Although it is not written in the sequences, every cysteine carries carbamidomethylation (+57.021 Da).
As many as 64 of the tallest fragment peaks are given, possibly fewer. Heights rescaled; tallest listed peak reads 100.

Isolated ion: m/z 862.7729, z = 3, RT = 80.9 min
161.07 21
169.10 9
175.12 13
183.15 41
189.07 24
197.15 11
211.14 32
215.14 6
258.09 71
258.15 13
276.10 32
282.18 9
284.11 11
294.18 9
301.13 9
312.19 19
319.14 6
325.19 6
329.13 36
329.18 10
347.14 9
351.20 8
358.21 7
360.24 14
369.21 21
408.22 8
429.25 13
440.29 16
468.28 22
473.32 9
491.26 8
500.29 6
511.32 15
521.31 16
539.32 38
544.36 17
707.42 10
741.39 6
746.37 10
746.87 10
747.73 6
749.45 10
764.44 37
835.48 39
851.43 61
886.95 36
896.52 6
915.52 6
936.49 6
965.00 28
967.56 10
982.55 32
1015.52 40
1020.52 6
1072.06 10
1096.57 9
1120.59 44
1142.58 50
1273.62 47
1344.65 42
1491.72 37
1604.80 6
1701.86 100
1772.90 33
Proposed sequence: GMSAPLTGVAPIFAMCFAGYALGKR
How sure: almost certain, 99%
Other candidates: n/a
Calculated mass: 2585.2957 Da
Precursor mass error: +0.5 ppm
Intensity explained: 88%
Cleavages seen: 22 of 24
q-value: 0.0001
Source protein: Congested-like trachea protein (colt, Q9VQG4)
Position in protein: 79-103
Taxon: Drosophila melanogaster
Stretches of unproven order: G1-M2, G23-K24
Identified fragments: a2 161.07, internal-AP 169.10, y1 175.12, internal-PL-CO 183.15, b2 189.07, internal-PL 211.14, internal-LT 215.14, b3-H2O 258.09, internal-TGV 258.15, b3 276.10, internal-APL 282.18, internal-PLT-H2O 294.18, internal-PLT 312.19, a4 319.14, internal-GVAP 325.19, b4-H2O 329.13, internal-TGVA 329.18, b4 347.14, internal-PIF 358.21, y3 360.24, internal-SAPL 369.21, internal-APIF 429.25, internal-PLTGV 468.28, y4 473.32, internal-PLTGVA 539.32, y5 544.36, y6 707.42, y13²⁺ 746.37, y13²⁺ isotope 746.87, y7 764.44, y8 835.48, y15²⁺ 851.43, y16²⁺ 886.95, y17²⁺ 936.49, y18²⁺ 965.00, y9 982.55, y19²⁺ 1015.52, y20²⁺ 1072.06, y21²⁺ 1120.59, y10 1142.58, y11 1273.62, y12 1344.65, y13 1491.72, y14 1604.80, y15 1701.86, y16 1772.90

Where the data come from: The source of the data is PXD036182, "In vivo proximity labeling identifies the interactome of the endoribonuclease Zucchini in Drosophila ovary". The sample was prepared from Drosophila melanogaster. Recorded for this sample: material: ovary; genotype: transgenic Zucchini-TurboID; treatment: bait: Zucchini-TurboID; extract: streptavidin-enriched biotinylated peptides. The enzyme used for digestion was trypsin. Spectra were acquired by HCD fragmentation; the instrument was Orbitrap Eclipse.